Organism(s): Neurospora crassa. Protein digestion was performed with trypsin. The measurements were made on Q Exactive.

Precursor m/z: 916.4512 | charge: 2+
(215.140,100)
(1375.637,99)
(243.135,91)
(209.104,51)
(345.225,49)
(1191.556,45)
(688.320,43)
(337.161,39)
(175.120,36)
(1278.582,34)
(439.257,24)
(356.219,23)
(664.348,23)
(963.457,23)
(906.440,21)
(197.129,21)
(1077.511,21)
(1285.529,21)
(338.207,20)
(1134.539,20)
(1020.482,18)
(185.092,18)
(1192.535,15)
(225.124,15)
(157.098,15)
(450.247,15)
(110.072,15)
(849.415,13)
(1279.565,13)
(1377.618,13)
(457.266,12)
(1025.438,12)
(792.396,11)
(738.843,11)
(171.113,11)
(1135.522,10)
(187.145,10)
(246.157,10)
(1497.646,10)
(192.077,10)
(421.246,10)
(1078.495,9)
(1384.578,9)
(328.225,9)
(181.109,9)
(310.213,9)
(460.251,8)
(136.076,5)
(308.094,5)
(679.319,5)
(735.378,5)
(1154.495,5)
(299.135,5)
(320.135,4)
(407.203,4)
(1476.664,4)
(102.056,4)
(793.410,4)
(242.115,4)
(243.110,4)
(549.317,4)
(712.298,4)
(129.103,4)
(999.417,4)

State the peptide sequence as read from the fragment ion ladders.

Given a precursor m/z of 916.4512 and a charge of 2+, the neutral mass equals 1830.888 Da.

y series, reading in from the C-terminus, initial value water plus a proton (19.018):
y1 175.120: +156.102 = R
y2 246.157: +71.037 = A
y3 345.225: +99.068 = V
y4 460.251: +115.026 = D
y6 664.348: +204.097 = a gap that may be F + G (this step gives no order)
y7 735.378: +71.030 = A
y8 792.396: +57.018 = G
y9 849.415: +57.019 = G
y10 906.440: +57.025 = G
y11 963.457: +57.017 = G
y12 1020.482: +57.025 = G
y13 1077.511: +57.029 = G
y14 1134.539: +57.028 = G
y15 1191.556: +57.017 = G
y16 1278.582: +87.026 = S
y17 1375.637: +97.055 = P
How far from the last y ion to MH+? 456.26 = an unread stretch

The b series is read from the N-terminus and starts from a proton (1.007):
b2 243.135: +242.128 = a gap that may be E + L/I, or K + N (this step gives no order)
b3 356.219: +113.084 = L/I
b4 457.266: +101.047 = T

So far the sequence reads <242.128>LTPSGGGGGGGGA<204.097>DVAR, with masses in place of the unread parts. L = Leu or Ile.

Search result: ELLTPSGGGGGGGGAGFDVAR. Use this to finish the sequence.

242.128 Da is EL, whose residues add up to 242.127.
204.097 Da is GF, whose residues add up to 204.090.
Its calculated mass is 1830.886 Da, and the precursor gives 1830.888.

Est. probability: 99%
Peaks accounted for: 102.056: a1 | 157.098: int. PS-CO | 171.113: int. VA | 175.120: y1 | 185.092: int. PS | 215.140: a2 | 225.124: b2-H2O | 242.115: int. PSG | 243.110: int. GGGA | 243.135: b2 | 246.157: y2 | 299.135: int. PSGG | 328.225: a3 | 338.207: b3-H2O | 345.225: y3 | 356.219: b3 | 439.257: b4-H2O | 457.266: b4 | 460.251: y4 | 664.348: y6 | 679.319: y17-H2O²⁺ | 688.320: y17²⁺ | 735.378: y7 | 738.843: y18²⁺ | 792.396: y8 | 849.415: y9 | 906.440: y10 | 963.457: y11 | 1020.482: y12 | 1077.511: y13 | 1134.539: y14 | 1191.556: y15 | 1278.582: y16 | 1375.637: y17 | 1476.664: y18